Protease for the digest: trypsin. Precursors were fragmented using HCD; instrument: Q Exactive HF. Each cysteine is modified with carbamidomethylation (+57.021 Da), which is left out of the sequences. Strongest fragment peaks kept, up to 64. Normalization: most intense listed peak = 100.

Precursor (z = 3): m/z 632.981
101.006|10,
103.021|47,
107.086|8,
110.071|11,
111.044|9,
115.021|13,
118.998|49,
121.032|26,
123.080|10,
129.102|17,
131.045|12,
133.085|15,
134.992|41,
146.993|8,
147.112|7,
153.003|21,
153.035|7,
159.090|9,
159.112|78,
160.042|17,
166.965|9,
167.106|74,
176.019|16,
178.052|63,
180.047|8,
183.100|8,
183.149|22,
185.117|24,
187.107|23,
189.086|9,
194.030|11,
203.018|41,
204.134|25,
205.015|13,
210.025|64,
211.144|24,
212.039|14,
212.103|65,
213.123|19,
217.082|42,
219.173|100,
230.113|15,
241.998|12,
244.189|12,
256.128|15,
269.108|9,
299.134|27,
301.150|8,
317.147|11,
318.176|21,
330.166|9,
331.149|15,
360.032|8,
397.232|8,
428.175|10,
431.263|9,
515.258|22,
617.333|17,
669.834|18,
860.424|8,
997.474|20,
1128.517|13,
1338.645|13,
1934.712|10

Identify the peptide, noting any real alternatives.
[Carbamyl]-SVSELPIMHQDWLNGK
Match confidence: 0.90
Other contenders: none

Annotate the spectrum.
H immonium 110.071
y_1-H2O 129.102
b_1 131.045
y_1 147.112
W immonium 159.090
y_2-NH3 187.107
y_2 204.134
b_2-H2O 212.103
b_2 230.113
b_3-H2O 299.134
y_3-NH3 301.150
b_3 317.147
y_3 318.176
internal SEL 330.166
b_4-H2O 428.175
y_4 431.263
y_5 617.333
y_11²⁺ 669.834
y_7 860.424
y_8 997.474
y_9 1128.517
y_11 1338.645

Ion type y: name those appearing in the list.
y1, y2, y3, y4, y5, y7, y8, y9 and y11.

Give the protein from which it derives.
Ig gamma-1 chain C region, membrane-bound form (Ighg1, P01869), residues 179 to 194 (shared; other genes: 4).

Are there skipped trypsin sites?
No, none.

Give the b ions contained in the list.
b1, b2 and b3.